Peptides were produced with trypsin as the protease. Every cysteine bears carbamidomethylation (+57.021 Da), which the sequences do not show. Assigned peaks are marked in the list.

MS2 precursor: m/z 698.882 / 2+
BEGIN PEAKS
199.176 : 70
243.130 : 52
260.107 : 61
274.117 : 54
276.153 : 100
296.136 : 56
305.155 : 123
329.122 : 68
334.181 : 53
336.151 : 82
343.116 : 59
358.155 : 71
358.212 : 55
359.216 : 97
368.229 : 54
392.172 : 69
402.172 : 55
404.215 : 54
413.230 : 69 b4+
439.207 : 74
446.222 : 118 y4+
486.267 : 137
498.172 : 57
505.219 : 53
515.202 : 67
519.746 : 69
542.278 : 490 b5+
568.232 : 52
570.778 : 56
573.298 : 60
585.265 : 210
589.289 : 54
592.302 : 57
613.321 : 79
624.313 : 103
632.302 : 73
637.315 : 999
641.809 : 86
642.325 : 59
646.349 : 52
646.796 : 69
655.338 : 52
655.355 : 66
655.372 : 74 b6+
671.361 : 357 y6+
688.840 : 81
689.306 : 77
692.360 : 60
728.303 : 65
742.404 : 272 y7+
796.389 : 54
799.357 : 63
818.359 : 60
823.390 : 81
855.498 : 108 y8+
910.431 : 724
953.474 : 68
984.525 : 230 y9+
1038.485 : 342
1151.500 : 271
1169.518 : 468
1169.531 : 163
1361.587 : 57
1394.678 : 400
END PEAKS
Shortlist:
1. DALLEIAPKPQTT | 0.80
2. other | 0.20
Observed mass: 1395.749 Da